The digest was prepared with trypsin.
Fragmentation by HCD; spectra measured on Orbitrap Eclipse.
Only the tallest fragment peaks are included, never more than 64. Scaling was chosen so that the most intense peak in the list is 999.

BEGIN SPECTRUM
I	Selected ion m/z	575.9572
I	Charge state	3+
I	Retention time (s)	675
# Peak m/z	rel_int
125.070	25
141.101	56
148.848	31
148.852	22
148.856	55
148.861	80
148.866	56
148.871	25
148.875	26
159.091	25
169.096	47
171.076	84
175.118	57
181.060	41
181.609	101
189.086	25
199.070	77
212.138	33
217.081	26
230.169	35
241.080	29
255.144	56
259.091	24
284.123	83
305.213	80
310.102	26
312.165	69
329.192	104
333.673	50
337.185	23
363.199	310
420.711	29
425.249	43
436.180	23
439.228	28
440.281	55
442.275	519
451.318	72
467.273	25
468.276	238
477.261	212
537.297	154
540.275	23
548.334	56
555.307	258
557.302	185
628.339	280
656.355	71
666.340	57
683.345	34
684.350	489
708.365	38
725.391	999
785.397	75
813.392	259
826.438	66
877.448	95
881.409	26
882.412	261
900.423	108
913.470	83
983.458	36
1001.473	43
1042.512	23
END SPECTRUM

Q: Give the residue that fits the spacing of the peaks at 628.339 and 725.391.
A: The residue mass of proline (P) is 97.053, which matches the gap of 97.052.

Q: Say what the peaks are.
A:
  175.118 y_1
  329.192 y_3
  442.275 y_4
  557.302 y_5
  628.339 y_6
  725.391 y_7
  363.199 y_7++
  826.438 y_8
  913.470 y_9
  1042.512 y_10
  468.276 b_1
  555.307 b_2
  684.350 b_3
  813.392 b_4
  900.423 b_5
  1001.473 b_6
  255.144 y_2-NH3
  312.165 y_3-NH3
  425.249 y_4-NH3
  540.275 y_5-NH3
  708.365 y_7-NH3
  537.297 b_2-H2O
  666.340 b_3-H2O
  882.412 b_5-H2O
  983.458 b_6-H2O
  440.281 a_1
  656.355 a_3
  785.397 a_4
  141.101 int(PA-CO)
  169.096 int(PA)
  171.076 int(ST-H2O)
  189.086 int(ST)
  199.070 int(SE-H2O)
  217.081 int(SE)
  241.080 int(EE-H2O)
  259.091 int(EE)
  284.123 int(PAD)
  305.213 whole tag

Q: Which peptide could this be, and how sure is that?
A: [+304.2071]-YSEESTPADLGPR - high

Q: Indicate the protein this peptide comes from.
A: Protein Shroom2 (SHROOM2, Q13796), residues 1021 to 1033.

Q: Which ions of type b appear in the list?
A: b1, b2, b3, b4, b5 and b6.